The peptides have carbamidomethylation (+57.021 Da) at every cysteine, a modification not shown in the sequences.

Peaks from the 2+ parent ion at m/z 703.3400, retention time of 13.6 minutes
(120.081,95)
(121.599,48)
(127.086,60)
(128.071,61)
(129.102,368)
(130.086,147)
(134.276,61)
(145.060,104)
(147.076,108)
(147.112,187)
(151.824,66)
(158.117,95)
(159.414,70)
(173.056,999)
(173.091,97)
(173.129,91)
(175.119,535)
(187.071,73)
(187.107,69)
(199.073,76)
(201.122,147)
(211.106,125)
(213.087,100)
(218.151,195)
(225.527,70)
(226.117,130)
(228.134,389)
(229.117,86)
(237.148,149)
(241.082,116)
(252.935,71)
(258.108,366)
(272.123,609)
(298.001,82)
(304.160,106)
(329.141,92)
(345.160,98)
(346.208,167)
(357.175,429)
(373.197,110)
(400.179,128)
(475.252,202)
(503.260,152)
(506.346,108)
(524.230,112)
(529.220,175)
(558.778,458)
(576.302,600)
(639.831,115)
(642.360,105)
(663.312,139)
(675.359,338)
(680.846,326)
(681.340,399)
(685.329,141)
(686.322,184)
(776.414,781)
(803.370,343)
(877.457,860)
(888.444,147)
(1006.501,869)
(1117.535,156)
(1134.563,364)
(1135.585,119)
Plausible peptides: {"(carb)-EVQETTVTEGAAK": 0.99}
Modified residues: carbamylation on the N-terminus
Elemental formula: C57H96N16O25
Calculated mass: 1404.6733 Da
Explained intensity: 63%
Organism: Homo sapiens
Measured neutral mass: 1404.665 Da
Annotated peaks:
(120.081,95) (n/a)
(121.599,48) (n/a)
(127.086,60) (n/a)
(128.071,61) (n/a)
(129.102,368) (y1-H2O)
(130.086,147) (y1-NH3)
(134.276,61) (n/a)
(145.060,104) (a1)
(147.076,108) (n/a)
(147.112,187) (y1)
(151.824,66) (n/a)
(158.117,95) (n/a)
(159.414,70) (n/a)
(173.056,999) (b1)
(173.091,97) (n/a)
(173.129,91) (n/a)
(175.119,535) (n/a)
(187.071,73) (internal EG)
(187.107,69) (n/a)
(199.073,76) (n/a)
(201.122,147) (y2-NH3)
(211.106,125) (n/a)
(213.087,100) (n/a)
(218.151,195) (y2)
(225.527,70) (n/a)
(226.117,130) (n/a)
(228.134,389) (internal VQ)
(229.117,86) (n/a)
(237.148,149) (n/a)
(241.082,116) (n/a)
(252.935,71) (n/a)
(258.108,366) (internal QE)
(272.123,609) (b2)
(298.001,82) (n/a)
(304.160,106) (n/a)
(329.141,92) (n/a)
(345.160,98) (n/a)
(346.208,167) (y4)
(357.175,429) (internal VQE)
(373.197,110) (n/a)
(400.179,128) (b3)
(475.252,202) (y5)
(503.260,152) (n/a)
(506.346,108) (n/a)
(524.230,112) (n/a)
(529.220,175) (b4)
(558.778,458) (y11-H2O^2+)
(576.302,600) (y6)
(639.831,115) (n/a)
(642.360,105) (n/a)
(663.312,139) (n/a)
(675.359,338) (y7)
(680.846,326) (n/a)
(681.340,399) (n/a)
(685.329,141) (n/a)
(686.322,184) (n/a)
(776.414,781) (y8)
(803.370,343) (n/a)
(877.457,860) (y9)
(888.444,147) (n/a)
(1006.501,869) (y10)
(1117.535,156) (y11-NH3)
(1134.563,364) (y11)
(1135.585,119) (n/a)

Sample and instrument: Species sampled: Homo sapiens. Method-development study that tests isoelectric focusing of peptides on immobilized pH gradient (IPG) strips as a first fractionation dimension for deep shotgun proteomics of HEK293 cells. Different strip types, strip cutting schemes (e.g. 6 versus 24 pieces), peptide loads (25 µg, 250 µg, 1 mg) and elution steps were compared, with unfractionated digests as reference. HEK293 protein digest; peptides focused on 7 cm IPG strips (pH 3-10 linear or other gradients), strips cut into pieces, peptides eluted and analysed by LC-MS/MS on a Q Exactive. Protein cleavage by trypsin. The method of fragmentation was HCD.